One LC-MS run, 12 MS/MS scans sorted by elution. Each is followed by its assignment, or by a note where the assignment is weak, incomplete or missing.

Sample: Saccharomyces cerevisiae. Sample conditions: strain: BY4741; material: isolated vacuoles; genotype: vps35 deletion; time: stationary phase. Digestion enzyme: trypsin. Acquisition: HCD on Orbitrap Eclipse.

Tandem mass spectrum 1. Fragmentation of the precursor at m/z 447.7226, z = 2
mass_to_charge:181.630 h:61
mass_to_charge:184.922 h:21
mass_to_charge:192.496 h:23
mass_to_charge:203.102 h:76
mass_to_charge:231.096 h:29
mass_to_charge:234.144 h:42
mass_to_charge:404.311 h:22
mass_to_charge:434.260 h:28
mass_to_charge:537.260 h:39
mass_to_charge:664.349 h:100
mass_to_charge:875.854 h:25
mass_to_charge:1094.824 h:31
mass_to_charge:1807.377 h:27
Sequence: TETESISK
Probability correct: 90%
Peak labels: 234.144 = y(2); 434.260 = y(4); 664.349 = y(6); 231.096 = b(2); 203.102 = a(2)

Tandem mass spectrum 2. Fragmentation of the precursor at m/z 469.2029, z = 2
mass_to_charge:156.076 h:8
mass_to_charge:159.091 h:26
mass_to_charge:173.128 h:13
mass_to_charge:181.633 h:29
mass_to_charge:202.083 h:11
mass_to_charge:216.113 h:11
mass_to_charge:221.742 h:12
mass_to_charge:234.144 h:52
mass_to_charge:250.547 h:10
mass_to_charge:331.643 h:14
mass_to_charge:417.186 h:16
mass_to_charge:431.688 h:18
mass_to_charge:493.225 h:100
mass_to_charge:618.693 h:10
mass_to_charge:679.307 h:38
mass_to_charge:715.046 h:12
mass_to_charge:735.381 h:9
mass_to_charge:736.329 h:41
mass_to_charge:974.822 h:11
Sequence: GGSGWGSDSK
Probability correct: 90%
Peak labels: 234.144 = y(2); 493.225 = y(5); 679.307 = y(6); 736.329 = y(7); 202.083 = b(3); 331.643 = y(6)-NH3^2; 431.688 = y(9)-H2O^2; 159.091 = immonium W

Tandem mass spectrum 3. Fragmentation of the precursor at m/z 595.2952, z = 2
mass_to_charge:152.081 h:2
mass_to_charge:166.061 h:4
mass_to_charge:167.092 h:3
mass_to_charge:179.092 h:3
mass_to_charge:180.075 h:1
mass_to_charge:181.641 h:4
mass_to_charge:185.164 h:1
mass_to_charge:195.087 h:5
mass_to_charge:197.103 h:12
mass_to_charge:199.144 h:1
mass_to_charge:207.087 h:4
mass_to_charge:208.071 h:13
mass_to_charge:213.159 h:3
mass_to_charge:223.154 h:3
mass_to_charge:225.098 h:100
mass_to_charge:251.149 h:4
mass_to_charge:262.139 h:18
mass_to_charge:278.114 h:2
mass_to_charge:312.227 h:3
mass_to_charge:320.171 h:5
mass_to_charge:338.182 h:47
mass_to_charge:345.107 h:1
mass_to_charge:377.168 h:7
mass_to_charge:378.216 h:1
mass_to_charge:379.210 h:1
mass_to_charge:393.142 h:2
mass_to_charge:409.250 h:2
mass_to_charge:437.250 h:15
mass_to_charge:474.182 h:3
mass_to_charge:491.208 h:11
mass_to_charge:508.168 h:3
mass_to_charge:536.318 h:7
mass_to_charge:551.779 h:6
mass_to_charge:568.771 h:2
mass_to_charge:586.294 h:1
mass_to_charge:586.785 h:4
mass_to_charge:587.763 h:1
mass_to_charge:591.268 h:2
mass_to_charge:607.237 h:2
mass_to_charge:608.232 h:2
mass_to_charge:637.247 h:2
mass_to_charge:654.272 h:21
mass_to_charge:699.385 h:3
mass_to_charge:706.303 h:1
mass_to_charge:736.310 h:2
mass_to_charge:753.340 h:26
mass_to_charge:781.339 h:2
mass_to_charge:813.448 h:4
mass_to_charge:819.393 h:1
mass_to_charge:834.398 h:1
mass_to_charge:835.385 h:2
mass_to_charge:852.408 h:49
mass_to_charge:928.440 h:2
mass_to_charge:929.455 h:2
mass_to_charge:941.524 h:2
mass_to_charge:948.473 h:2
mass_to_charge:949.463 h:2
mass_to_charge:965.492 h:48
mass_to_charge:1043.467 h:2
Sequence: SHIVVYNDDK
Probability correct: 99%
Peak labels: 262.139 = y(2); 377.168 = y(3); 491.208 = y(4); 654.272 = y(5); 753.340 = y(6); 852.408 = y(7); 965.492 = y(8); 551.779 = y(9)^2; 225.098 = b(2); 338.182 = b(3); 437.250 = b(4); 536.318 = b(5); 699.385 = b(6); 474.182 = y(4)-NH3; 637.247 = y(5)-NH3; 736.310 = y(6)-NH3; 834.398 = y(7)-H2O; 835.385 = y(7)-NH3; 948.473 = y(8)-NH3; 207.087 = b(2)-H2O; 320.171 = b(3)-H2O; 197.103 = a(2); 586.294 = parent-H2O^2; 586.785 = parent-NH3^2; 185.164 = int. IV-CO; 199.144 = int. VV; 213.159 = int. IV; 223.154 = int. HI-CO; 251.149 = int. HI; 278.114 = int. YN; 312.227 = int. IVV; 345.107 = int. NDD; 393.142 = int. YND; 508.168 = int. YNDD

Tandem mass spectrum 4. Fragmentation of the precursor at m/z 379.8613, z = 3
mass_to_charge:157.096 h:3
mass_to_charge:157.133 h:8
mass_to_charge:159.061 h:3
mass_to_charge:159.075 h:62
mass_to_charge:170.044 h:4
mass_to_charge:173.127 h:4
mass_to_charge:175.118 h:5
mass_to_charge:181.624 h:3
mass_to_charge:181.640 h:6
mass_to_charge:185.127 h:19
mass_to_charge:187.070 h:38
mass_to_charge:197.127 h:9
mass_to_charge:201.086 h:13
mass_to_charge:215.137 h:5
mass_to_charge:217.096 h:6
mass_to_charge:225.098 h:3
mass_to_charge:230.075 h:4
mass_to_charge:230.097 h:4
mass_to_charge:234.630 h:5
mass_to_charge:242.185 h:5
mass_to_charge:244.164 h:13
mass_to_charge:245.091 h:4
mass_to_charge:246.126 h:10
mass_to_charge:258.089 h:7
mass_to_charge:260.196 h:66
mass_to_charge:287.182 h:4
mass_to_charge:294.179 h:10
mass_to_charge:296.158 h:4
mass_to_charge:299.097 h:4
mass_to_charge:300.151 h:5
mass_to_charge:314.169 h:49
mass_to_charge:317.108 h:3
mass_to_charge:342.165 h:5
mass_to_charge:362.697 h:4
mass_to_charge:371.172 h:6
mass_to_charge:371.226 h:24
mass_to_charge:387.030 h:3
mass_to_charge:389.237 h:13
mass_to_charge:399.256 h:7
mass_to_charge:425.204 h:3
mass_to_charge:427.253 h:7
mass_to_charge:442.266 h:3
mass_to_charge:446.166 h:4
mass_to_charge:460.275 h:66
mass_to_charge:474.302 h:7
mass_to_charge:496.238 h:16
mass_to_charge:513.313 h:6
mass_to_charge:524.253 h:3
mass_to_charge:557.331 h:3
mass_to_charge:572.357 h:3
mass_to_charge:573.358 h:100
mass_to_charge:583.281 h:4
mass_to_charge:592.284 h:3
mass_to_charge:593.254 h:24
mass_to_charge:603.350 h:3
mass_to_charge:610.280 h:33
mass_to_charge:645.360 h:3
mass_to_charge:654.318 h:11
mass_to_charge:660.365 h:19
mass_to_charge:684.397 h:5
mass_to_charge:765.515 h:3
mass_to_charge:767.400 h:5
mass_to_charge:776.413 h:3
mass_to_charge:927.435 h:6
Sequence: IPC[+57.0215]LADSHPK
Probability correct: 90%
Peak labels: 244.164 = y(2); 234.630 = y(4)^2; 583.281 = y(5); 654.318 = y(6); 767.400 = y(7); 927.435 = y(8); 342.165 = y(9)^3; 371.172 = b(3); 496.238 = b(9)^2

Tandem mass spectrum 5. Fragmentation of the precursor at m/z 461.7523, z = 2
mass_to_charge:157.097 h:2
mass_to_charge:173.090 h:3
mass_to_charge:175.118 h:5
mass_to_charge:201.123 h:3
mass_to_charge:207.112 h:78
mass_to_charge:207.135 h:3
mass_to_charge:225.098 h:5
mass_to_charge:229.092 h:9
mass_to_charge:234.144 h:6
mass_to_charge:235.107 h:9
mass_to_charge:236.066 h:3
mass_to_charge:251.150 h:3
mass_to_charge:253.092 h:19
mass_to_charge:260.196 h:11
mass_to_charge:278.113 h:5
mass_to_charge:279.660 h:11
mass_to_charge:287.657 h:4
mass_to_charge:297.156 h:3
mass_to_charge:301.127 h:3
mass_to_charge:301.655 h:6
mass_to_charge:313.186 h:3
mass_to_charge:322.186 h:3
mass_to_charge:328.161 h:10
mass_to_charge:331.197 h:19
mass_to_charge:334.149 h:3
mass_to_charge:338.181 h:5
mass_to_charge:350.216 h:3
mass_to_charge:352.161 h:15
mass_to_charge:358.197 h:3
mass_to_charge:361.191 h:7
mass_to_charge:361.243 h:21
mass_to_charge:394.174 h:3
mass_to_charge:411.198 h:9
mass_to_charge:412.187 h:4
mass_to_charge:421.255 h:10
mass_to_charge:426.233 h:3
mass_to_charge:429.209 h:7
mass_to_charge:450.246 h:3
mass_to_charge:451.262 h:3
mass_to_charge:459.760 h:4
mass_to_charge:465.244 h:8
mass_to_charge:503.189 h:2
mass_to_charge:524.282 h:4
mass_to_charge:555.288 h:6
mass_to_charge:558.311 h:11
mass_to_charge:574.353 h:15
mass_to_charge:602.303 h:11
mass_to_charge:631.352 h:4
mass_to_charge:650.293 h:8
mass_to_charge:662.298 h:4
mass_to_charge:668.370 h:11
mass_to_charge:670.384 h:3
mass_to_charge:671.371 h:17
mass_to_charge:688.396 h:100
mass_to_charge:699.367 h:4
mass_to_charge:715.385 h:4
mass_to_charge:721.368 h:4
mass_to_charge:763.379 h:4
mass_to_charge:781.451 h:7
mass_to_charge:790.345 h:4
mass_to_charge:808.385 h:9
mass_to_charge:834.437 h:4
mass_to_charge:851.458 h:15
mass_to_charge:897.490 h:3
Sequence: AYNNVTLK
Probability correct: 98%
Peak labels: 260.196 = y(2); 361.243 = y(3); 574.353 = y(5); 688.396 = y(6); 851.458 = y(7); 426.233 = y(7)^2; 235.107 = b(2); 670.384 = y(6)-H2O; 671.371 = y(6)-NH3; 834.437 = y(7)-NH3; 207.112 = a(2); 201.123 = int. VT; 229.092 = int. NN; 278.113 = int. YN; 328.161 = int. NNV; 429.209 = int. NNVT
Probably co-isolated: DHVIHLLSHPSK/3 at m/z 461.59, with 234.144 = y(2); 253.092 = b(2); 331.197 = y(3); 352.161 = b(3); 465.244 = b(4); 555.288 = y(5); 602.303 = b(5); 668.370 = y(6); 715.385 = b(6); 781.451 = y(7)

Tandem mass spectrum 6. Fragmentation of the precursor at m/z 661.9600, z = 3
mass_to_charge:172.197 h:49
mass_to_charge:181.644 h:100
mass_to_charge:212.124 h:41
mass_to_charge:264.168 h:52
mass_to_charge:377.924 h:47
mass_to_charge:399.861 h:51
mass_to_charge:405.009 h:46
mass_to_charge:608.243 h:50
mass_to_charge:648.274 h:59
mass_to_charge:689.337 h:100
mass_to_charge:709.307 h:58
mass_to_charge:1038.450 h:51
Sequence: VHDHSIPC[+57.0215]LSETGSDSDK
Probability correct: 60%
Peak labels: 608.243 = y(6); 709.307 = y(7); 1038.450 = y(10); 648.274 = y(12)^2; 689.337 = b(6)

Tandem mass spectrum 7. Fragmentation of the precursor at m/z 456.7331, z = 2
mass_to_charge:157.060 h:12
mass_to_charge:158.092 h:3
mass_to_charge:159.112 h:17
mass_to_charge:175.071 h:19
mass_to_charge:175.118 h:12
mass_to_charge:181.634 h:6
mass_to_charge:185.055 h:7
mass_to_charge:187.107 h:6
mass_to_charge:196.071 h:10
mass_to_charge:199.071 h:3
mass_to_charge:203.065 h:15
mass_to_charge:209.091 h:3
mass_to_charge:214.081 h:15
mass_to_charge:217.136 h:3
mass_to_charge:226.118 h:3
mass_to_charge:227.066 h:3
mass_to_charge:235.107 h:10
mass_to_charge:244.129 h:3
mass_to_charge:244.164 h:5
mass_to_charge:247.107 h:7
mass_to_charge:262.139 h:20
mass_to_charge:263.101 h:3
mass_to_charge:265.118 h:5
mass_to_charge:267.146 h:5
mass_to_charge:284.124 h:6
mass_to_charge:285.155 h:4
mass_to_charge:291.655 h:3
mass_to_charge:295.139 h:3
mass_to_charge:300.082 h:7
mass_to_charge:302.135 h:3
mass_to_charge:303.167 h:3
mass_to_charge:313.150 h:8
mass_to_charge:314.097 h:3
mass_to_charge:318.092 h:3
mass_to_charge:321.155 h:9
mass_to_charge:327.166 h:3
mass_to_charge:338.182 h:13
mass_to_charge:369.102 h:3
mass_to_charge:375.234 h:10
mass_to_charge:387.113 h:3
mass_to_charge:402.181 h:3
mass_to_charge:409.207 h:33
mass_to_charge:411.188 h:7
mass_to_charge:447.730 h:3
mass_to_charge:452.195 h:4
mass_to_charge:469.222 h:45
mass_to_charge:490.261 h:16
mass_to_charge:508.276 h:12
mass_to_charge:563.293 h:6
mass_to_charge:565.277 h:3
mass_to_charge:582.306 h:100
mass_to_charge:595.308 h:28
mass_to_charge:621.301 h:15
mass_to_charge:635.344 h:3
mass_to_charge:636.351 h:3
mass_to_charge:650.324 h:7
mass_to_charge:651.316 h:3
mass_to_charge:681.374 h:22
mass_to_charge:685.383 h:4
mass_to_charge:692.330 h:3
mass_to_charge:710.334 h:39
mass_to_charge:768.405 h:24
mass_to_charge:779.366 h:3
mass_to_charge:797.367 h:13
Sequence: GSSVIMYR
Probability correct: 99%
Peak labels: 175.118 = y(1); 338.182 = y(2); 469.222 = y(3); 582.306 = y(4); 291.655 = y(4)^2; 681.374 = y(5); 768.405 = y(6); 158.092 = y(1)-NH3; 321.155 = y(2)-NH3; 452.195 = y(3)-NH3; 565.277 = y(4)-NH3; 214.081 = b(3)-H2O; 313.150 = b(4)-H2O; 447.730 = parent-H2O^2

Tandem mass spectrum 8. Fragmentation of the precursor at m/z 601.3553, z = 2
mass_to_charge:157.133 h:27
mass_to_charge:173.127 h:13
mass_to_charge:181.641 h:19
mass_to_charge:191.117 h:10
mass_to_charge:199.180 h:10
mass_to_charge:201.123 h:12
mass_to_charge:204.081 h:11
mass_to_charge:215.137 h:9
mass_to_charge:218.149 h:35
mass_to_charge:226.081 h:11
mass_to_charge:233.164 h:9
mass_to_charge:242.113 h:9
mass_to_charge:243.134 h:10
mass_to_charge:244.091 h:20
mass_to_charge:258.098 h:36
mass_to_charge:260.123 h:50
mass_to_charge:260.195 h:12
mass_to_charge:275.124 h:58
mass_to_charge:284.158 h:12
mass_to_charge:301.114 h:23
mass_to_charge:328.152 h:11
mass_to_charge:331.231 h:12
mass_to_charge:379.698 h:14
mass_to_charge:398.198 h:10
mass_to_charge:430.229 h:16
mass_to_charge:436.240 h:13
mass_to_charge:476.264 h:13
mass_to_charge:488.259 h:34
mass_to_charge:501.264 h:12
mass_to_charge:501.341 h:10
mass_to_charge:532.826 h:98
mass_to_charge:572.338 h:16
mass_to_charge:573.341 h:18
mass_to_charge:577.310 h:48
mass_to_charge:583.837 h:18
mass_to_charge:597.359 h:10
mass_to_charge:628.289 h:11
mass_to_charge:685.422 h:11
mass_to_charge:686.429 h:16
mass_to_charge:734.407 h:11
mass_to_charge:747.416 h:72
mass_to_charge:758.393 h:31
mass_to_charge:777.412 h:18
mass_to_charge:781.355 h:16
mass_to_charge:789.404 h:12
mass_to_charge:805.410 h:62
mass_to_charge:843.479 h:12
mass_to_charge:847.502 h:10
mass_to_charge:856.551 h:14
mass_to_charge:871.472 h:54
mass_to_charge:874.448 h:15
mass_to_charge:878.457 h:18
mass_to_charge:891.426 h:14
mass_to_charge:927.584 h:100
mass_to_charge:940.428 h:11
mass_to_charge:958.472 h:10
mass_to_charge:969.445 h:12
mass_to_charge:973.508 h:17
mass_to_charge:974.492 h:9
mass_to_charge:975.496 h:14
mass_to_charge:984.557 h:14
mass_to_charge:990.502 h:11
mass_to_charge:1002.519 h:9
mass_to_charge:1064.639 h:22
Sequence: HHAELLGLIAK
Probability correct: 99%
Peak labels: 218.149 = y(2); 331.231 = y(3); 501.341 = y(5); 856.551 = y(8); 927.584 = y(9); 1064.639 = y(10); 532.826 = y(10)^2; 275.124 = b(2); 758.393 = b(7); 379.698 = b(7)^2; 871.472 = b(8); 436.240 = b(8)^2; 984.557 = b(9); 201.123 = y(2)-NH3; 328.152 = b(3)-H2O; 843.479 = a(8)

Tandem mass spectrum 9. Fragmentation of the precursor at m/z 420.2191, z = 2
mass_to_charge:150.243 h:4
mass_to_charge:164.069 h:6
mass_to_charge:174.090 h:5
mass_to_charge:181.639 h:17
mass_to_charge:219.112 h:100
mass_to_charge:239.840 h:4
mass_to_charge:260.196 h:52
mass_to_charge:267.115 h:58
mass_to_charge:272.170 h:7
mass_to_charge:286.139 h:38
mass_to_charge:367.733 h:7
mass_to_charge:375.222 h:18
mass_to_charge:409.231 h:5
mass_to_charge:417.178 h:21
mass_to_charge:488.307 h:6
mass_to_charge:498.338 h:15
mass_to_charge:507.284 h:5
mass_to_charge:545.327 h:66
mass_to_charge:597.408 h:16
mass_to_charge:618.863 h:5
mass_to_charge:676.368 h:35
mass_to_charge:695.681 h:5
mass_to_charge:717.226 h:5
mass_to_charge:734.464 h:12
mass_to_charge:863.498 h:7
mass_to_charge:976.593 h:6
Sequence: YMGIDLK
Probability correct: 99%
Peak labels: 260.196 = y(2); 375.222 = y(3); 488.307 = y(4); 545.327 = y(5); 676.368 = y(6); 267.115 = a(2); 286.139 = int. GID; 417.178 = int. MGID

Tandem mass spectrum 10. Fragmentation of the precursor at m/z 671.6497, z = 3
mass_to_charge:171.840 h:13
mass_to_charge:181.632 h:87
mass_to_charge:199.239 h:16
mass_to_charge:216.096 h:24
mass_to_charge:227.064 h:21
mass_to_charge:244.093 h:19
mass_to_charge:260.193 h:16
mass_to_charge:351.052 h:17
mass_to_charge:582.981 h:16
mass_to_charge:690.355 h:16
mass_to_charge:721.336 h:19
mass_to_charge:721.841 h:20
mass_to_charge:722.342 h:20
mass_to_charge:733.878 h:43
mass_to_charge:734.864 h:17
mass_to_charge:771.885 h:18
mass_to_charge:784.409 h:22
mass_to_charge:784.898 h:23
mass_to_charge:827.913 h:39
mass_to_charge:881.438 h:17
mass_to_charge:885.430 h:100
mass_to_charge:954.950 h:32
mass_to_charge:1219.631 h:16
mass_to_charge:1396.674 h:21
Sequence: NEDSTSNSEDRIELYLK
Probability correct: 90%
Peak labels: 260.193 = y(2); 690.355 = y(11)^2; 733.878 = y(12)^2; 784.409 = y(13)^2; 827.913 = y(14)^2; 885.430 = y(15)^2; 244.093 = b(2); 227.064 = b(2)-NH3; 216.096 = a(2)

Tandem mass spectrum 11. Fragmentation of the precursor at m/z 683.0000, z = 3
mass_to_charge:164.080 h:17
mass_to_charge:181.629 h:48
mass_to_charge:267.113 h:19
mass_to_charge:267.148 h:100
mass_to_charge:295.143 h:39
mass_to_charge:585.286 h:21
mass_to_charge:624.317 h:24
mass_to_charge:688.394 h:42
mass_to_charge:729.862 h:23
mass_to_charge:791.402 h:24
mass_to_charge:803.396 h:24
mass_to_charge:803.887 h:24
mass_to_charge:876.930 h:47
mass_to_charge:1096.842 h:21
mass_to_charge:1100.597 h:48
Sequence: FFFM[+15.9949]DDKPSDISVQQVK
Probability correct: 90%
Peak labels: 688.394 = y(6); 1100.597 = y(10); 729.862 = y(13)^2; 803.396 = y(14)^2; 876.930 = y(15)^2; 295.143 = b(2); 267.148 = a(2)

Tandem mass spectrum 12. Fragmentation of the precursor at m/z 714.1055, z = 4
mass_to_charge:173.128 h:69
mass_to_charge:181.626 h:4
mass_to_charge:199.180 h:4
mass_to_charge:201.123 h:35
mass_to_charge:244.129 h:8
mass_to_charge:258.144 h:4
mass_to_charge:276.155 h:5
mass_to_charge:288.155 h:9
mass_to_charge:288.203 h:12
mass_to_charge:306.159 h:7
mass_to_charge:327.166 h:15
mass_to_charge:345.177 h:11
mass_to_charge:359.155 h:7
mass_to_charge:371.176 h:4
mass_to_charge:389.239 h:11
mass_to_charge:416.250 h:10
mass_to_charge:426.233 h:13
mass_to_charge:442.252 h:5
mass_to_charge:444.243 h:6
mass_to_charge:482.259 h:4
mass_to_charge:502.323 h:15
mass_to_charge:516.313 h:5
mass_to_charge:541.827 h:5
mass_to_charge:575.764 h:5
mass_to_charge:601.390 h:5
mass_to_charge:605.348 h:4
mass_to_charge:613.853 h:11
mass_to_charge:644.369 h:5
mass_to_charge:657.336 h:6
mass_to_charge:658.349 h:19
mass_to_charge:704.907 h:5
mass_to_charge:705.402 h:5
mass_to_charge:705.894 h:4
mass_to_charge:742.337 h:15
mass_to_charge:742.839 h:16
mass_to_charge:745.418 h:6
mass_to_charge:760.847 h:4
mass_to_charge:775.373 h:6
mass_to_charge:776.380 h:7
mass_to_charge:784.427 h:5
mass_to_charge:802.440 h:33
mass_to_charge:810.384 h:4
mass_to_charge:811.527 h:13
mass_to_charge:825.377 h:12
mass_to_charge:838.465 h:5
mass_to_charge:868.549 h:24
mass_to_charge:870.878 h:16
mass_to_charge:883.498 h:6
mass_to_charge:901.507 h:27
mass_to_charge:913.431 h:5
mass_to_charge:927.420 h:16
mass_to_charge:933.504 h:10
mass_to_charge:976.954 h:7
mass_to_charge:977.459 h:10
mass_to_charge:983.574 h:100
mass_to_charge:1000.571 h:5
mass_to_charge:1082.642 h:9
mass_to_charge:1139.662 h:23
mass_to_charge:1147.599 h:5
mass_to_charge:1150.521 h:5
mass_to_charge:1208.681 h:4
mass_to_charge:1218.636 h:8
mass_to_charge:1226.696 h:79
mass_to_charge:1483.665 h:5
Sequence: WFPEVHHHC[+57.0215]PGVPC[+57.0215]LVVGTQIDLR
Probability correct: 90%
Peak labels: 288.203 = y(2); 516.313 = y(4); 644.369 = y(5); 745.418 = y(6); 802.440 = y(7); 901.507 = y(8); 1000.571 = y(9); 1483.665 = b(12); 742.337 = b(12)^2; 870.878 = b(14)^2; 927.420 = b(15)^2; 976.954 = b(16)^2; 784.427 = y(7)-H2O; 883.498 = y(8)-H2O; 442.252 = y(8)-H2O^2; 306.159 = a(2); 258.144 = int. VGT; 371.176 = int. PC[+57.0215]L; 742.839 = b(12)^2 iso1; 977.459 = b(16)^2 iso1